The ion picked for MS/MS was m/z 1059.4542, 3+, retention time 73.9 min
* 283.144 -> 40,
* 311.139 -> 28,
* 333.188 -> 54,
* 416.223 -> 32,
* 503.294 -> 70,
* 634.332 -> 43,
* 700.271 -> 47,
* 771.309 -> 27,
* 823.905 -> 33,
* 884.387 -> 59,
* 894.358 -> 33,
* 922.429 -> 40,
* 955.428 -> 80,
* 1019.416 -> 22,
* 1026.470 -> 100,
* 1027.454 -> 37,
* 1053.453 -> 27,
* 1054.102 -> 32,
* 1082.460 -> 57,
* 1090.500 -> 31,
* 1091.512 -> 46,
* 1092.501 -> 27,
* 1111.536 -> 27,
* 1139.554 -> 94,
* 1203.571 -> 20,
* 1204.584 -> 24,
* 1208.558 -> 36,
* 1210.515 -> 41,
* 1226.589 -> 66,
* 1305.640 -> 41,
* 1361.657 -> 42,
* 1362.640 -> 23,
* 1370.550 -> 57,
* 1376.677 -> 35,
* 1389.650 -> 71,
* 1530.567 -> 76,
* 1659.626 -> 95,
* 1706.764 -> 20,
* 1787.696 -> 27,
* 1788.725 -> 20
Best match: C[+39.9949]AVRDDALAALSYKEC[+57.0215]C[+57.0215]QC[+57.0215]C[+57.0215]QMGLSAR
Estimated confidence: 70%
Measured neutral mass: 3175.341 Da
Peak labels: 333.188 = y(3); 503.294 = y(5); 634.332 = y(6); 700.271 = b(6); 771.309 = b(7); 823.905 = b(15)++; 884.387 = b(8); 894.358 = y(14)++; 922.429 = y(8); 955.428 = b(9); 1019.416 = y(16)++; 1026.470 = b(10); 1053.453 = prec-H2O+++; 1082.460 = y(9); 1139.554 = b(11); 1208.558 = b(12)-H2O; 1210.515 = y(10); 1226.589 = b(12); 1361.657 = a(13); 1370.550 = y(11); 1389.650 = b(13); 1530.567 = y(12); 1659.626 = y(13); 1787.696 = y(14)

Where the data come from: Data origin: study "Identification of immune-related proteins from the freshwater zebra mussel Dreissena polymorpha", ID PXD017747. The sample material stems from Dreissena polymorpha. Proteolytic enzyme: trypsin. The mass spectrometer was Q Exactive HF.